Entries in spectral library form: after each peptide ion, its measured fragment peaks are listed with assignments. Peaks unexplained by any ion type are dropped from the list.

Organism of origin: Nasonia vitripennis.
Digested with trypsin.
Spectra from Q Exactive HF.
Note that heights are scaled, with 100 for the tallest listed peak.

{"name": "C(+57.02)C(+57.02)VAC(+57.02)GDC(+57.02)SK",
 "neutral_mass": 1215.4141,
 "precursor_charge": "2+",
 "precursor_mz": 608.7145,
 "peakList": {"797.291": [100.0, "y7+"], "896.360": [67.8, "y8+"], "321.068": [66.1, "b2+"], "726.253": [53.2, "y6+"], "420.137": [36.2, "b3+"], "566.224": [31.6, "y5+"], "133.043": [29.2, "a1+"], "394.175": [23.5, "y3+"], "293.073": [15.0, "a2+"], "599.707": [9.6, "parent-H2O++"], "491.176": [9.1, "b4+"], "509.200": [8.9, "y4+"], "232.111": [8.0, "internal C(+57.02)V-CO"], "234.145": [7.9, "y2+"], "147.113": [7.7, "y1+"], "392.142": [7.0, "a3+"], "1056.385": [6.9, "y9+"], "129.102": [6.9, "y1-H2O+"], "333.086": [6.2, "internal C(+57.02)GD"], "84.081": [4.9, "Imm-K-NH3"], "260.105": [4.5, "internal C(+57.02)V"], "331.142": [2.6, "internal C(+57.02)VA"]}}
Estimated confidence: 0.99

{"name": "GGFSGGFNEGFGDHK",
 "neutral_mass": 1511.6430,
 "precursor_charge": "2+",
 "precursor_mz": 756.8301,
 "peakList": {"120.081": [100.0, "Imm-F"], "1164.504": [29.9, "y11+"], "284.171": [27.7, "y2+"], "660.308": [24.3, "y6+"], "626.274": [21.0, "y12++"], "903.392": [20.1, "y8+"], "262.119": [19.3, "b3+"], "1251.540": [18.7, "y12+"], "456.216": [18.2, "y4+"], "1107.484": [15.1, "y10+"], "129.102": [13.8, "y1-H2O+"], "789.352": [12.8, "y7+"], "147.113": [10.6, "y1+"], "266.161": [9.7, "y2-H2O+"], "349.149": [9.7, "b4+"], "1050.461": [9.4, "y9+"], "110.071": [8.8, "Imm-H"], "582.754": [8.1, "y11++"], "603.294": [8.0, "y5+"], "321.155": [7.5, "a4+"], "235.107": [6.7, "internal FS"], "331.138": [6.1, "b4-H2O+"], "771.340": [6.0, "y7-H2O+"], "217.098": [5.9, "internal FS-H2O"]}}
Estimated confidence: 0.99

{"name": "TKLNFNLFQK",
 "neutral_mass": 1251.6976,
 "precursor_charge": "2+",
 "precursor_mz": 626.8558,
 "peakList": {"129.102": [100.0, "y1-H2O+"], "120.081": [48.1, "Imm-F"], "147.112": [27.5, "y1+"], "130.086": [15.3, "y1-NH3+"], "230.149": [14.1, "b2+"], "910.482": [13.2, "y7+"], "101.071": [8.4, "Imm-Q"], "275.170": [7.7, "y2+"], "258.144": [6.7, "y2-NH3+"], "649.363": [5.6, "y5+"], "343.233": [5.6, "b3+"]}}
Estimated confidence: 0.99

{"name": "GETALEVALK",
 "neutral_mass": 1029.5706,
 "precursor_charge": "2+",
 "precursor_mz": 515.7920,
 "peakList": {"86.097": [100.0, "Imm-L/I"], "72.081": [72.7, "Imm-V"], "129.102": [45.6, "y1-H2O+"], "147.113": [29.3, "y1+"], "187.071": [26.2, "b2+"], "84.081": [22.8, "Imm-K-NH3"], "159.076": [22.0, "a2+"], "672.428": [19.1, "y6+"], "130.086": [12.2, "y1-NH3+"], "743.462": [11.3, "y7+"], "430.298": [10.4, "y4+"], "102.055": [10.2, "Imm-E"], "559.348": [9.9, "y5+"], "844.515": [9.5, "y8+"], "173.092": [9.2, "internal TA"], "143.117": [9.1, "internal VA-CO"], "145.097": [8.7, "internal TA-CO"], "270.108": [8.0, "b3-H2O+"], "74.060": [7.5, "Imm-T"], "171.112": [6.9, "internal VA"], "260.196": [6.7, "y2+"], "84.045": [6.3, "Imm-E-H2O"], "331.231": [5.9, "y3+"]}}
Estimated confidence: 0.99